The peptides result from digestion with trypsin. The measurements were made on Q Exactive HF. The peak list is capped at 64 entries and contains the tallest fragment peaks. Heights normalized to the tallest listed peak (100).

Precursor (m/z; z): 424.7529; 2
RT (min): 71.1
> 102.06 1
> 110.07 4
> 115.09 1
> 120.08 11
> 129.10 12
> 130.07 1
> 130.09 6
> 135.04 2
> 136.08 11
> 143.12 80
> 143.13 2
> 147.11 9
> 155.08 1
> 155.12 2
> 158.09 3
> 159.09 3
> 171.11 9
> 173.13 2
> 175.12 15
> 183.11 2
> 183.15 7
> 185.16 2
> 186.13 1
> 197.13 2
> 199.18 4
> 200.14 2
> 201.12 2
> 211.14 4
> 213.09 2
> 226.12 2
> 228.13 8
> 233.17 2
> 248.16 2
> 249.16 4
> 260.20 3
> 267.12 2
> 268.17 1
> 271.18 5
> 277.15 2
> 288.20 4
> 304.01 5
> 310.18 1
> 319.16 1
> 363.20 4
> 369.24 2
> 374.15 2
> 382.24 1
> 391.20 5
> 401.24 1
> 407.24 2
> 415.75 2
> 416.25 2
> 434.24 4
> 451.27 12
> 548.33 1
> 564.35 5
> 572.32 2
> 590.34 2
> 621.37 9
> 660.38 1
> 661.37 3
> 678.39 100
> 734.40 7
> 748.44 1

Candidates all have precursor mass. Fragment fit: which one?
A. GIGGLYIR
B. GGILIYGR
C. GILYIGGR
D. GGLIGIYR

Choice A (GIGGLYIR). b and y ion matches: 8 for A, 3 for B, 3 for C and 4 for D.

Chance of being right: 99%
Assigned peaks: 678.39: y6; 143.12: a2; 175.12: y1; 451.27: y3; 136.08: immonium Y; 621.37: y5; 171.11: b2; 228.13: b3; 391.20: internal GGLY; 271.18: y2-NH3; 564.35: y4; 249.16: internal LY-CO; 434.24: y3-NH3; 288.20: y2; 158.09: y1-NH3; 661.37: y6-NH3; 277.15: internal LY; 415.75: prec-H2O 2+; 200.14: a3; 416.25: prec-NH3 2+